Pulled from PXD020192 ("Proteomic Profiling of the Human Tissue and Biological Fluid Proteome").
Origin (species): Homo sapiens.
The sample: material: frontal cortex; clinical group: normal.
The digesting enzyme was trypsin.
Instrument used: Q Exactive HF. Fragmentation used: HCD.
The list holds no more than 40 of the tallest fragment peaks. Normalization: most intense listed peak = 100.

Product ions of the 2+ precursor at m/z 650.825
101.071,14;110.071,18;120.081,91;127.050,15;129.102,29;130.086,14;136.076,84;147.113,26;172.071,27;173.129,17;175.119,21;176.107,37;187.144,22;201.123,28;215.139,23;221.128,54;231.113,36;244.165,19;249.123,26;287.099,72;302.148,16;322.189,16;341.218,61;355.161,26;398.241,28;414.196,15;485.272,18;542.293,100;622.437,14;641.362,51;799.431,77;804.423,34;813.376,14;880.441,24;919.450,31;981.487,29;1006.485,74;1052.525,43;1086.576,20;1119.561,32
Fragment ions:
| m/z | ion |
|---|---|
| 147.11 | y1 +K |
| 880.44 | y8 |
| 981.49 | y9 +T |
| 1052.53 | y10 +A |
| 249.12 | b2 +FT |
| 129.10 | y1-H2O |
| 130.09 | y1-NH3 |
| 201.12 | y2-NH3 |
| 231.11 | b2-H2O |
| 302.15 | b3-H2O |
| 221.13 | a2 |
| 120.08 | immonium F |
Possible sequences:
1. FTATDLSEFAAK [0.90]
PTMs: none | Formula: C59H89N13O20 | Theoretical neutral mass: 1299.6347 Da | Matched intensity: 30% | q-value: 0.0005 | From protein: 3-ketoacyl-CoA thiolase, mitochondrial (ACAA2, P42765) | Residues: 27-38 | Precursor neutral mass: 1299.635 Da | Stretches of unproven order: F1-T2, D5-A11